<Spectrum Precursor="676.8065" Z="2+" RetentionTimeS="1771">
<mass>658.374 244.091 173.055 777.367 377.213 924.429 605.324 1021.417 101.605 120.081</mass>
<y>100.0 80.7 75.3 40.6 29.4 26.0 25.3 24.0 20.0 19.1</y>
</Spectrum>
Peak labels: y3 (377.213), y5 (605.324), y7 (777.367), y8 (924.429), b2 (173.055), b3 (244.091), immonium F (120.081)
Peptide: DGAANFGDLDTTR
Est. probability: 0.99
Monoisotopic mass: 1351.6004 Da
Precursor error: -1.5 ppm
Bonds covered: 6 of 12
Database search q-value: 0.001
Protein match: Aspartic-type endopeptidase ctsD (ctsD, Q4WNV0)
Residues: 254-266
Stretches of unproven order: D1-G2, A4-N5, G7-D8, L9-D10, T11-R13

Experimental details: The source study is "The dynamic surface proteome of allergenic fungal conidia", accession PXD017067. Digestion of the proteins employed trypsin. Instrument of acquisition: Q Exactive.